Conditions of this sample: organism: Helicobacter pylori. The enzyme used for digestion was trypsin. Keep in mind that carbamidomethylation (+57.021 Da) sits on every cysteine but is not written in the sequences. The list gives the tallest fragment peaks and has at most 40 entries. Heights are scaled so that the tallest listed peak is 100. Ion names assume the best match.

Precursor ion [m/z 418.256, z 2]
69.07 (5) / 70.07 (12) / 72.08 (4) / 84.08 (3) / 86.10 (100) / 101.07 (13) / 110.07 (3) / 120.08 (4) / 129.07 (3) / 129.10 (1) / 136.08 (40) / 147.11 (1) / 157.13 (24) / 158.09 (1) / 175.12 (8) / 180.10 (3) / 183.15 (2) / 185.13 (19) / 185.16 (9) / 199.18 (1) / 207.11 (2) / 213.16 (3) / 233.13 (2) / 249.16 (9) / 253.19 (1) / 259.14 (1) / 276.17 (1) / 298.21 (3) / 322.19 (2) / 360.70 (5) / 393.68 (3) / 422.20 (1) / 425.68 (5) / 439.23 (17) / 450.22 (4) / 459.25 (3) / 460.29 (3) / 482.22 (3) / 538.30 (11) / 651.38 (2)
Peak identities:
ion	m/z
y1 +R	175.12
y2 +T	276.17
y3 +Y	439.23
y4 +V	538.30
y5 +I	651.38
b2 +IA	185.13
b3 +I	298.21
y1-17	158.09
y2-17	259.14
y3-17	422.20
a2	157.13
int IV-28	185.16
int IV	213.16
imm V	72.08
imm L/I	86.10
imm Y	136.08
Interpretation: IAIVYTR
Match confidence: 98%
Backbone bonds with an ion: 5 of 6